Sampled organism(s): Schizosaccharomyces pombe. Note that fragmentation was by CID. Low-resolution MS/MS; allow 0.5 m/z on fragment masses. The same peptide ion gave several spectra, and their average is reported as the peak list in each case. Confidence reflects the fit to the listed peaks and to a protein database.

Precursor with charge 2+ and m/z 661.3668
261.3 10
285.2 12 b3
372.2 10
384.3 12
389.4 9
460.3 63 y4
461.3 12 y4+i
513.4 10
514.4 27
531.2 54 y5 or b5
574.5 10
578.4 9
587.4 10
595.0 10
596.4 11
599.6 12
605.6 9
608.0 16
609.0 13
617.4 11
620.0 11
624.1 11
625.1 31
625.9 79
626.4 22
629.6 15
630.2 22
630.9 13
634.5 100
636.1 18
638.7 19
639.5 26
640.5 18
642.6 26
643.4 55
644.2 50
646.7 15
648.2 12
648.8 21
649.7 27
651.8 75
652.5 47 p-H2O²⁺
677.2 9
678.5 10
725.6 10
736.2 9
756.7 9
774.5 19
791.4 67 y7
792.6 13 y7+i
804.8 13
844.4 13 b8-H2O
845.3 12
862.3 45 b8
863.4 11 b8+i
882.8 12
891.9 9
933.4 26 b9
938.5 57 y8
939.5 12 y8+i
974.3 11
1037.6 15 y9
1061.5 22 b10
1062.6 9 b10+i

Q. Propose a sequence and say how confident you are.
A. VGQVFFLAAQNK
Posterior probability: 99%

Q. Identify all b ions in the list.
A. b3, b8, b9 and b10.

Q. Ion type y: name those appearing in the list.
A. y4, y7, y8 and y9.